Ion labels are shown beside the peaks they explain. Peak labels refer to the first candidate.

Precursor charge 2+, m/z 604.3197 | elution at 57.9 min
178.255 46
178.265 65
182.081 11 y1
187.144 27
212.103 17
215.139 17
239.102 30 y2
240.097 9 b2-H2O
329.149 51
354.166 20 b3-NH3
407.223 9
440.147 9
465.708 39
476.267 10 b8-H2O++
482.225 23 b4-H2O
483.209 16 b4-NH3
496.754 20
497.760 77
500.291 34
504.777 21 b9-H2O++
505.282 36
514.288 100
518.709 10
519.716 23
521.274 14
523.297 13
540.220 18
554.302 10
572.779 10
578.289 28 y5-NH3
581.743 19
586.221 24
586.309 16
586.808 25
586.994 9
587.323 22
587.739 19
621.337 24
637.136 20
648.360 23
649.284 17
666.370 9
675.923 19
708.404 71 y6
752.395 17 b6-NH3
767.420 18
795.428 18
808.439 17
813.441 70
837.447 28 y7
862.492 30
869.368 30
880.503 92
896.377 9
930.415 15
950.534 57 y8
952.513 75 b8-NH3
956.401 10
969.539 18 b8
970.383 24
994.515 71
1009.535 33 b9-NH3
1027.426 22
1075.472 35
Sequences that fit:
1. QELELRSLGY	secure
Modifications: none
Elemental formula: C53H86N14O18
Monoisotopic mass: 1206.6245 Da
Explained intensity: 26%
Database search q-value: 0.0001
Protein: Nuclear receptor corepressor 2 (NCOR2, Q9Y618)
Location: 2031-2040
Observed mass: 1206.625 Da
Order not fixed by the main ion series: Q1-E2, L5-L8

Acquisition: The specimen is from Homo sapiens. Conditions of this sample: material: brain tumor tissue; clinical group: medulloblastoma; extract: HLA class I immunoprecipitation (W6/32). Digestion protocol: none (no protease). MS/MS on Orbitrap Fusion Lumos, fragmentation by CID.